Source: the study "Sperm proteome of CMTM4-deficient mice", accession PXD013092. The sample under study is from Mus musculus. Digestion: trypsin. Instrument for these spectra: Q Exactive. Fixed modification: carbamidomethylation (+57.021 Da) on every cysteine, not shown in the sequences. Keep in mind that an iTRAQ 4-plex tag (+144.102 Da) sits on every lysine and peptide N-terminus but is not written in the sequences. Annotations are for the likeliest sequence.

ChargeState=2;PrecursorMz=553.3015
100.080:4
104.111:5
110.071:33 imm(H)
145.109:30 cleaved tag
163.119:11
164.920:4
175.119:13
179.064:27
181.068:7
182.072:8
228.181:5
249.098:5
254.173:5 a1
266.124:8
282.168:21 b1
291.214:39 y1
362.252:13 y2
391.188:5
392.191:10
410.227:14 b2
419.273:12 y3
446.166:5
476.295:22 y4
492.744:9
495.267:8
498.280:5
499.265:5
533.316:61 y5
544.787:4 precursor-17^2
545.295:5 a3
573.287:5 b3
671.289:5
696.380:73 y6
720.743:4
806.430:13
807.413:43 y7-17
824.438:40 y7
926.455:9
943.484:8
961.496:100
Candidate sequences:
#1 HQYGGGAK, confident
Monoisotopic mass: 1104.5920 Da | Precursor mass error: -3.2 ppm | Intensity explained: 60% | Bond coverage: 7 of 7 | Source protein: Mitochondrial pyruvate carrier (Gm4984, A0ABJ3HKL2) | Position in protein: 103-110 | Protein's organism: Mus musculus | Residues whose order the peaks leave open: none